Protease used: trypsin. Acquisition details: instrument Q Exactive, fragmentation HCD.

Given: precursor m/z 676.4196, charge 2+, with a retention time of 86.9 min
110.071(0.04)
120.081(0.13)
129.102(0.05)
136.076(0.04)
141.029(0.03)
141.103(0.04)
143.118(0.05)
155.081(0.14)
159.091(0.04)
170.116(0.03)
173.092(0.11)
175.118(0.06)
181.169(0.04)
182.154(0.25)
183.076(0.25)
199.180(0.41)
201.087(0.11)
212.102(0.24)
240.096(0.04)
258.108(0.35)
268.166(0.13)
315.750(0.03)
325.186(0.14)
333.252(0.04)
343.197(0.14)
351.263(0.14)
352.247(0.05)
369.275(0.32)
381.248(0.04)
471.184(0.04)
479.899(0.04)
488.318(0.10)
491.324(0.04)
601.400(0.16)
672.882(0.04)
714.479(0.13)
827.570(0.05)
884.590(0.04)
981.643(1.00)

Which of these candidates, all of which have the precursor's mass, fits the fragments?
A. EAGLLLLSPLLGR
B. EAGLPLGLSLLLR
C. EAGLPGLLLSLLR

The answer is EAGLPGLLLSLLR, option C. Matching b and y ions: 5 for A, 8 for B and 10 for C.

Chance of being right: 99%
Fragment ions: y(1)+ (175.118); y(4)+ (488.318); y(5)+ (601.400); y(6)+ (714.479); y(7)+ (827.570); y(8)+ (884.590); y(9)+ (981.643); y(9)++ (491.324); b(2)+ (201.087); b(3)+ (258.108); b(2)-H2O+ (183.076); b(3)-H2O+ (240.096); a(2)+ (173.092); int PG (155.081); int GLP (268.166); int GLPG (325.186); int LPGL (381.248)